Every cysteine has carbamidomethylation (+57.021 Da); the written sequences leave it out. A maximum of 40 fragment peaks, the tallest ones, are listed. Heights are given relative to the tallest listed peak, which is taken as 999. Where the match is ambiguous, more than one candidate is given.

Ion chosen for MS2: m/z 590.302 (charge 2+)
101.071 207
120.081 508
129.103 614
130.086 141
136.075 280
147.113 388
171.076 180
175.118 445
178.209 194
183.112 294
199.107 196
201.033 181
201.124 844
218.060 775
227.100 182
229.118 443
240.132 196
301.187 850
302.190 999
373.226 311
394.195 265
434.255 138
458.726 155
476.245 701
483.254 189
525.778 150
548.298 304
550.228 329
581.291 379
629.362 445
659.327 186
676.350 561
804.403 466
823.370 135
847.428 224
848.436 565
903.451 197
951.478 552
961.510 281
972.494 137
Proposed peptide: EVFQQNMKR
Confidence: confident, 99%
Modified residues: none
Explained intensity: 42%
Measured neutral mass: 1178.589 Da
Residues the ladder does not order: M7-K8
Ions assigned: 101.07 -> imm Q; 120.08 -> imm F; 175.12 -> y1; 201.12 -> a2; 229.12 -> b2; 394.20 -> y6-NH3++; 434.26 -> y3; 476.25 -> y7++; 525.78 -> y8++; 548.30 -> y4; 581.29 -> precursor-H2O++; 659.33 -> y5-NH3; 676.35 -> y5; 804.40 -> y6; 951.48 -> y7

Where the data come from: Sample details: run type: standard. Tandem mass spectra were obtained by HCD. The peptides are synthetic standards.